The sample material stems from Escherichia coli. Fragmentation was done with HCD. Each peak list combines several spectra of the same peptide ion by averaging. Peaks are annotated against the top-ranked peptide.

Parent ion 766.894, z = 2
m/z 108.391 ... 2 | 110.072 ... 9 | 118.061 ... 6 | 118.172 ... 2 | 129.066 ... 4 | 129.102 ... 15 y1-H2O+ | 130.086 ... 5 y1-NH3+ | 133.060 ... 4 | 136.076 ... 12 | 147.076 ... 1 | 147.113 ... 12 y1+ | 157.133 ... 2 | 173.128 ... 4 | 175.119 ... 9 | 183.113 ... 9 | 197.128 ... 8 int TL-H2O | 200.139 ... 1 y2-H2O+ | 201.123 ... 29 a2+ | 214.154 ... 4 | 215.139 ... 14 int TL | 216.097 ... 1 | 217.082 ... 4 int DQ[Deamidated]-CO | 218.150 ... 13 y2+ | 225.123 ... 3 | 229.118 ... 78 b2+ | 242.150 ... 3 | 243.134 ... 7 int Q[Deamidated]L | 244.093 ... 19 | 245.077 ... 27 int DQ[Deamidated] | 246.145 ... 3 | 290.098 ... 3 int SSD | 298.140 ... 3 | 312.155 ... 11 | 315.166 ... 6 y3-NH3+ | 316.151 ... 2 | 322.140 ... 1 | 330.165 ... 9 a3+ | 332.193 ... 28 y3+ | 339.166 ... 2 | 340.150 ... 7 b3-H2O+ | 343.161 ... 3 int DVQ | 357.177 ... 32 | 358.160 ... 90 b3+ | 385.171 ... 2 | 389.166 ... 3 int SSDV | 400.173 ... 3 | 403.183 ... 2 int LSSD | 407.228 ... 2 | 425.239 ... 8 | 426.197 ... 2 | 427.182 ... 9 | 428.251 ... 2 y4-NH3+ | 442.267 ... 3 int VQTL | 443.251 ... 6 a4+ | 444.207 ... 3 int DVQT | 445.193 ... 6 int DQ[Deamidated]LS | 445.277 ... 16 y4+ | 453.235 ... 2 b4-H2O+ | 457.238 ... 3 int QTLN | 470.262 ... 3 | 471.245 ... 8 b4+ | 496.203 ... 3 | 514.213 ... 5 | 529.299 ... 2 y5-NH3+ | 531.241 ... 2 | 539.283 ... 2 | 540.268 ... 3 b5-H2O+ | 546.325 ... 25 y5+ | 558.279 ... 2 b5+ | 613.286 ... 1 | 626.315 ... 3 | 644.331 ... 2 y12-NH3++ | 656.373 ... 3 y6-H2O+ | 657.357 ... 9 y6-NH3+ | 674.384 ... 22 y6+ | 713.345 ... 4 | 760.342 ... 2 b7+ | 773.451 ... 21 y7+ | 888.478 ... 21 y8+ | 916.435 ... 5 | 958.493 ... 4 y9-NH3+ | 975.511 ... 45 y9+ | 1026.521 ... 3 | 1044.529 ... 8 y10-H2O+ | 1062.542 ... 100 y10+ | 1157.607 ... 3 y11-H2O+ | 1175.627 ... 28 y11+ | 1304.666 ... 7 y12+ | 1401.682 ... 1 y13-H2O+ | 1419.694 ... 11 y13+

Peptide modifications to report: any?
Yes, list deamidation on Q3.

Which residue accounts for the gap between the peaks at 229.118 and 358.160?
The gap amounts to 129.042; the matching residue is glutamine (Q) with deamidation at residue mass 129.043.

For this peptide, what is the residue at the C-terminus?
Lysine [K].

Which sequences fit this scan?
IDQ[Deamidated]LSSDVQTLNAK (high, 99%)

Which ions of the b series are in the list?
b2, b3, b4, b5 and b7.

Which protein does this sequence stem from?
Major outer membrane lipoprotein Lpp (lpp, P69776), residues 27 to 40.

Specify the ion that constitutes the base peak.
What appears at m/z 1062.542 is y10+, namely the last 10 residues (SSDVQTLNAK), charge 1+.

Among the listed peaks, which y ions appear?
y1, y2, y3, y4, y5, y6, y7, y8, y9, y10, y11, y12 and y13.